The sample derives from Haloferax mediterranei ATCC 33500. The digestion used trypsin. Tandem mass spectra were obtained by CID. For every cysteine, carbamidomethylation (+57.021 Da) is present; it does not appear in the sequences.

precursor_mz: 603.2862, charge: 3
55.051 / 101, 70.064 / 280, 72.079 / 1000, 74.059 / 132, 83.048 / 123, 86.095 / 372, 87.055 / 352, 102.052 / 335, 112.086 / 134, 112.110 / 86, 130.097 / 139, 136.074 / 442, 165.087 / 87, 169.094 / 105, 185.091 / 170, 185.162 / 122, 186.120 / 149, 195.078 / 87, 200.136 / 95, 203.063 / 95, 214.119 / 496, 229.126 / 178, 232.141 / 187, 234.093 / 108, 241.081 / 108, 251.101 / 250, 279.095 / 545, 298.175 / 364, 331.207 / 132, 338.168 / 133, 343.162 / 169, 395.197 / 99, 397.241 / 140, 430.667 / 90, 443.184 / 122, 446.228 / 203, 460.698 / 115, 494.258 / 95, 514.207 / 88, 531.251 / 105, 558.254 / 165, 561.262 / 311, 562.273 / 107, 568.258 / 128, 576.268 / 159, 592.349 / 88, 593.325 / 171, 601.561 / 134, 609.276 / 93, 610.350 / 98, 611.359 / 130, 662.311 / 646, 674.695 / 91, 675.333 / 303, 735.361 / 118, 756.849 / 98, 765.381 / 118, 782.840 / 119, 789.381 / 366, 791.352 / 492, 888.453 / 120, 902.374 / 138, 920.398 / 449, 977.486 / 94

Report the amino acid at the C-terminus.
R (arginine).

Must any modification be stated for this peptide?
No, none.

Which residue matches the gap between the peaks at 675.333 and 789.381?
Between the peaks lies a gap of 114.048, matching asparagine (N), for which the residue mass is 114.043.

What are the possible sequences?
YDPSLVNVEETDDVGR
Conf.: 99%

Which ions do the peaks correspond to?
232.141	y2
331.207	y3
446.228	y4
561.262	y5
662.311	y6
791.352	y7
920.398	y8
460.698	y8²⁺
765.381	y14²⁺
279.095	b2
576.268	b5
675.333	b6
789.381	b7
888.453	b8
902.374	y8-H2O
756.849	y14-NH3²⁺
558.254	b5-H2O
251.101	a2
185.091	int PS
214.119	int VN
298.175	int PSL
343.162	int NVE
70.064	Imm-P
72.079	Imm-V
74.059	Imm-T
86.095	Imm-L/I
87.055	Imm-N
112.086	Imm-R-NH3
136.074	Imm-Y

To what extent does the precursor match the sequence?
Theoretical m/z = 603.2830, thus error = +5.3 ppm.

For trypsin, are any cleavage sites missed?
Missed cleavages: none.